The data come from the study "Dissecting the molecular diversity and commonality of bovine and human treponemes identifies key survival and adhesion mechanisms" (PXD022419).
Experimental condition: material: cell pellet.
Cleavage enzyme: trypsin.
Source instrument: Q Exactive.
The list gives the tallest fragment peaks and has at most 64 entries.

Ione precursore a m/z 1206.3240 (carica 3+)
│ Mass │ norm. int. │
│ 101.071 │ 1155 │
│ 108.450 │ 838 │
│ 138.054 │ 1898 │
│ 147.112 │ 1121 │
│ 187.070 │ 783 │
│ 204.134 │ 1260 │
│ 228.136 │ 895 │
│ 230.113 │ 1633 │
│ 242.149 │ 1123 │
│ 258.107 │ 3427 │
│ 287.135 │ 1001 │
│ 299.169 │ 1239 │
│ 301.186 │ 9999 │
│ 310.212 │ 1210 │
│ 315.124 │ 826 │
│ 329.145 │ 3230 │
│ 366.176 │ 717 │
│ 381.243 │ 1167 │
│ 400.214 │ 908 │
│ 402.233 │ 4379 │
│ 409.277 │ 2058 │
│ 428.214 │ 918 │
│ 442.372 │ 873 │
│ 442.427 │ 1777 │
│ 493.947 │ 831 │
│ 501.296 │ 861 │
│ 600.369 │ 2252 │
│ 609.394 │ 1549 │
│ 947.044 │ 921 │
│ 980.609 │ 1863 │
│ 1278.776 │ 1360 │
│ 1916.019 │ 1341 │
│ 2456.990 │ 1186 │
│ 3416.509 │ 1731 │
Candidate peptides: {"GEAAVTGQEGGAQSALLTQGAVIQTGIQAPLVVVTPGK": 0.90}
Calculated monoisotopic mass: 3615.9472 Da; Error: +0.8 ppm; Bond coverage: 12 of 37; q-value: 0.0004; Protein: FecR protein domain-containing protein (HMPREF9195_01861, A0AA87TEE5); Measured neutral mass: 3615.950 Da; Stretches of unproven order: G1-E2, T6-T25, G26-Q28, A29-V32
Fragment annotation:
* 147.112 = y1+
* 204.134 = y2+
* 301.186 = y3+
* 402.233 = y4+
* 501.296 = y5+
* 600.369 = y6+
* 980.609 = y10+
* 1278.776 = y13+
* 187.070 = b2+
* 258.107 = b3+
* 329.145 = b4+
* 428.214 = b5+
* 242.149 = y5-H2O++
* 230.113 = a3+
* 228.136 = GAV internal
* 287.135 = TGQ internal
* 299.169 = GIQ internal
* 310.212 = PLV internal
* 409.277 = PLVV internal
* 609.394 = PLVVVT internal
* 101.071 = Imm-Q